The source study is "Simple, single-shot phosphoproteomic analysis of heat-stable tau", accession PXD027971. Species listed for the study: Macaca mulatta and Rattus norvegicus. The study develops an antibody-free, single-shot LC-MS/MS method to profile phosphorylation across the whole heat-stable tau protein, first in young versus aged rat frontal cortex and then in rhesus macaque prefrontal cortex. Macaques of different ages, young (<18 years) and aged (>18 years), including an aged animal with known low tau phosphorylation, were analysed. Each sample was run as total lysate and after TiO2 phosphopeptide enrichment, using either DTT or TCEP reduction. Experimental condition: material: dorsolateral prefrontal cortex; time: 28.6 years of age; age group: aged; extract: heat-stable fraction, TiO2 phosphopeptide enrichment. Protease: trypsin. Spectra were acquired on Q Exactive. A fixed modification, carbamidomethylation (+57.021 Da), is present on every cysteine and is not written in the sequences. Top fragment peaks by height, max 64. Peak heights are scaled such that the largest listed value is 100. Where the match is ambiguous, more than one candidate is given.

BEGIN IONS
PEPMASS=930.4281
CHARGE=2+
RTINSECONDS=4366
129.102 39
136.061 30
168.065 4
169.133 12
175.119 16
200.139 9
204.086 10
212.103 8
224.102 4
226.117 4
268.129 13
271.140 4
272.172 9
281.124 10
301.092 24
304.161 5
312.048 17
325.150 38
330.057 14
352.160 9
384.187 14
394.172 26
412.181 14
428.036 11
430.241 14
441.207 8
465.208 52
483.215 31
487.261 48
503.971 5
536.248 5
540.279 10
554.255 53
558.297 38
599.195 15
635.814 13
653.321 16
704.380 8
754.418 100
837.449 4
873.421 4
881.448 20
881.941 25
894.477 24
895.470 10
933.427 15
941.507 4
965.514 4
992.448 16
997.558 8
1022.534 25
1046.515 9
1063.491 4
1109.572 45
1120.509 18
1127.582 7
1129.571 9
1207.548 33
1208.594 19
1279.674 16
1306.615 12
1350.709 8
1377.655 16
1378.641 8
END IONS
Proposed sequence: [Acetyl]-AGPGSAAVSGAGT[Phospho]PVAGPTGR
Probability correct: 90%
Modifications: acetylation on the N-terminus and phosphorylation on T13
Calculated monoisotopic mass: 1858.8575 Da
Error: -8.5 ppm
Share of listed intensity explained: 66%
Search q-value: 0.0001
Protein: SNARE-associated protein Snapin (SNAPIN, F7HGD6)
Protein positions: 2-22
Taxon: Macaca mulatta
Stretches of unproven order: A1-P3, G12-T13, P14-V15, P18-G20
Explained peaks: 175.119: y1, 430.241: y4, 487.261: y5, 558.297: y6, 754.418: y8, 992.448: y10, 1063.491: y11, 1120.509: y12, 1207.548: y13, 1306.615: y14, 1377.655: y15, 268.129: b3, 325.150: b4, 412.181: b5, 483.215: b6, 554.255: b7, 653.321: b8, 540.279: y6-H2O, 837.449: y9-H3PO4, 894.477: y10-H3PO4, 965.514: y11-H3PO4, 1022.534: y12-H3PO4, 1109.572: y13-H3PO4, 1279.674: y15-H3PO4, 1350.709: y16-H3PO4, 394.172: b5-H2O, 465.208: b6-H2O, 536.248: b7-H2O, 384.187: a5, 881.448: p-H3PO4 2+, 212.103: int. GPG, 226.117: int. AGP